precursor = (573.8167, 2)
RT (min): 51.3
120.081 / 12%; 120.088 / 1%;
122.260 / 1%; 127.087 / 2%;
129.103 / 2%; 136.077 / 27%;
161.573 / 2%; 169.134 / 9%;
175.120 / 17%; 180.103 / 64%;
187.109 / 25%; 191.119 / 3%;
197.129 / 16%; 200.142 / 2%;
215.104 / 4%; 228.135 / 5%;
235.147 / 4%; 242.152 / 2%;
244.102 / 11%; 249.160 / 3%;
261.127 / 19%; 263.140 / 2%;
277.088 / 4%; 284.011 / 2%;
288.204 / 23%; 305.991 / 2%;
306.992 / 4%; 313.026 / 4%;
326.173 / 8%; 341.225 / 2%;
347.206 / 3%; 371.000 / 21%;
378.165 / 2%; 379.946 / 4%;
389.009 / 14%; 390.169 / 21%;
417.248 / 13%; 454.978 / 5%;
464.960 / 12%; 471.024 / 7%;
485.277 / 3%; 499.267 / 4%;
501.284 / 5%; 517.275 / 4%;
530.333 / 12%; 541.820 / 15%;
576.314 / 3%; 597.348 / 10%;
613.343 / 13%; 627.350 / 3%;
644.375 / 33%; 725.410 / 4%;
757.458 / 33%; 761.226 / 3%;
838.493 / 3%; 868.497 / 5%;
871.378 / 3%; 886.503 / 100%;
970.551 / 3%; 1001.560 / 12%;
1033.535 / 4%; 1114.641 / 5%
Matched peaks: y1 at 175.120, b2-64 at 197.129, internal LN-28 at 200.142, internal LN at 228.135, b2 at 261.127, internal M[Oxidation]E at 277.088, y2 at 288.204, b3-64 at 326.173, b3 at 390.169, y3 at 417.248, y8-64(2+) at 485.277, y8(2+) at 517.275, y4 at 530.333, parent-64(2+) at 541.820, y5-17 at 627.350, y5 at 644.375, y6 at 757.458, y7-18 at 868.497, y7 at 886.503, y8 at 1033.535
Peptide call: LM[Oxidation]ELNLEIR - 99%
Modified residues: oxidation on M2
Elemental formula: C49H87N13O16S
Calculated mass: 1145.6114 Da
Precursor error: +6.4 ppm
Matched intensity: 51%
Backbone bonds with an ion: 8 of 8
Source protein: Protein furry homolog-like (FRYL, O94915)
Position in protein: 2979-2987
Residues the ladder does not order: none

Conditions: The analysed material came from Homo sapiens. Digestion: trypsin. The fragmentation method was HCD.